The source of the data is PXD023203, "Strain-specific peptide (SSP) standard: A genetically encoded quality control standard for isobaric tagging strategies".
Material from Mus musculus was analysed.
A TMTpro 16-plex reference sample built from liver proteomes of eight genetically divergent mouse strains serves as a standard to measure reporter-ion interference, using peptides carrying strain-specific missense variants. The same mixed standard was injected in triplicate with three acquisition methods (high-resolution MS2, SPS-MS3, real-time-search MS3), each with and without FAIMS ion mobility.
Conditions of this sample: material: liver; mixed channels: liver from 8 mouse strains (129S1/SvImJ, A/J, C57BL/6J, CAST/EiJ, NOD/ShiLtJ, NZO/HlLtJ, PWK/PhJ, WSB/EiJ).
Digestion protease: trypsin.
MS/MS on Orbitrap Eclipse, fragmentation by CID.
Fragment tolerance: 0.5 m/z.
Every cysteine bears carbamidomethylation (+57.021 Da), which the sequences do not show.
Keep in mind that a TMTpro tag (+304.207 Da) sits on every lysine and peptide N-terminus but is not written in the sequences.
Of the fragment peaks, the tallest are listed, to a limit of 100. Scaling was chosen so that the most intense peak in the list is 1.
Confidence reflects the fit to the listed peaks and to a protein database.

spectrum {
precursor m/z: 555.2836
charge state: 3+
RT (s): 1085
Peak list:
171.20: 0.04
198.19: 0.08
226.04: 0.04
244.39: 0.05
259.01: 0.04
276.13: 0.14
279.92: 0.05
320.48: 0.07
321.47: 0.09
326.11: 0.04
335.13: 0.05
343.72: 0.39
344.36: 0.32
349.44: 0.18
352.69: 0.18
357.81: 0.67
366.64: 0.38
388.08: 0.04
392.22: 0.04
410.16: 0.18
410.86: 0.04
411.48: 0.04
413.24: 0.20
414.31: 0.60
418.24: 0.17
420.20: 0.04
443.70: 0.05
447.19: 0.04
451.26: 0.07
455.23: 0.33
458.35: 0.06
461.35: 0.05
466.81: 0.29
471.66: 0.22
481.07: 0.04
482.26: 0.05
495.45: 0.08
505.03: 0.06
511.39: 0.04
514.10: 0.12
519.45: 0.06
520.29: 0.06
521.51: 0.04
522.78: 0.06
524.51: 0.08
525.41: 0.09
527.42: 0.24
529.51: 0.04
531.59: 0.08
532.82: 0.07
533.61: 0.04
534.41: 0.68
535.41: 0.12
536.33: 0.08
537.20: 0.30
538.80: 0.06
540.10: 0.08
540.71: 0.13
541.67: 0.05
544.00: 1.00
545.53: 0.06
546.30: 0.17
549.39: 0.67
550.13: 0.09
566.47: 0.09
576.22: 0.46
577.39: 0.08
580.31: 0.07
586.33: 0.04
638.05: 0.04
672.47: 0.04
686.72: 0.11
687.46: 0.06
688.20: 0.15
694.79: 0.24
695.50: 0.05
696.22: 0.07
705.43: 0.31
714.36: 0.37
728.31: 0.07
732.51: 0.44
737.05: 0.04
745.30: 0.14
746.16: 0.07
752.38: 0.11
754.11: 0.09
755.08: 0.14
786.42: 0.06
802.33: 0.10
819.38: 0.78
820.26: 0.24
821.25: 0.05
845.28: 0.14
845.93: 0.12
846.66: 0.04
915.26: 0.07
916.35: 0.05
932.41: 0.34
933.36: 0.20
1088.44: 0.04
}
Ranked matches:
1. S(+27.99)NPTLNEYHTR 80%
2. SNPT(+27.99)LNEYHTR 5%
Too few site-determining ions to place the modification firmly.
Source protein: Apolipoprotein A-I (Apoa1, Q00623) | Organism: Mus musculus | Measured neutral mass: 1662.829 Da
What each peak is (first sequence): y2 276.13, y3 413.24, y4 576.22, y5 705.43, y6 819.38, y6++ 410.16, y7 932.41, y7++ 466.81, b1 420.20, b2 534.41, b4 732.51, b5 845.28, b7 1088.44, b9++ 694.79, b10++ 745.30, y6-NH3 802.33, b4-H2O 714.36, b5-H2O++ 414.31, a1 392.22, p-H2O+++ 549.39, b2 isotope 535.41, y4 isotope 577.39, y6 isotope 820.26, y7 isotope 933.36